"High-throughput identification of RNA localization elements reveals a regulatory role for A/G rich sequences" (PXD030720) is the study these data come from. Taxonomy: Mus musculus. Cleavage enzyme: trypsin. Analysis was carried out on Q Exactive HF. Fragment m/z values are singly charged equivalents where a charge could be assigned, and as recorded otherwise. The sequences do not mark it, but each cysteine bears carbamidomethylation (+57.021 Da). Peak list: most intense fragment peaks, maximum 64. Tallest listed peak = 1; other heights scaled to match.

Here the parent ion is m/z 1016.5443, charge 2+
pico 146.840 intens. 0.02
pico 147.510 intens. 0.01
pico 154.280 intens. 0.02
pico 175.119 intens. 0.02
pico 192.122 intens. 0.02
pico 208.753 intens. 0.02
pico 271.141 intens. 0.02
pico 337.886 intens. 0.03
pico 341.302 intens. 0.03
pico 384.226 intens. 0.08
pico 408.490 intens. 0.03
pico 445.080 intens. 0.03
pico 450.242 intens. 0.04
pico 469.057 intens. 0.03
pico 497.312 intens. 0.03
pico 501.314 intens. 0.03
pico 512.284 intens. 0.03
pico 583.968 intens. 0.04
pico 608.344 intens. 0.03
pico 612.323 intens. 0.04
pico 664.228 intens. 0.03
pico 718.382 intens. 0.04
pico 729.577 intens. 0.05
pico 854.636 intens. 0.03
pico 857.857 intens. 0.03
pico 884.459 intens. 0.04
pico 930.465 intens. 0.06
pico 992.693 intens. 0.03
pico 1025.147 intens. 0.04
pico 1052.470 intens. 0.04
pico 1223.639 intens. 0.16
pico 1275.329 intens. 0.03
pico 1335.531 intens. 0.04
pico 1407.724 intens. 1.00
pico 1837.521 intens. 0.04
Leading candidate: LAAQLGAPSPPVPDSAVASAGR [fairly confident]
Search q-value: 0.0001 | Protein: tRNA endonuclease ANKZF1 (Ankzf1, Q80UU1) | Residues: 688-709 | Order not fixed by the main ion series: L1-Q4, G6-A7, P8-S9, P10-V12, P13-D14, S15-G21
Fragment ions: y15 (1407.724); y13 (1223.639); b4 (384.226); y10 (930.465); y13++ (612.323); y8 (718.382); b7-NH3 (608.344); b5 (497.312); int. AAQ (271.141); y1 (175.119)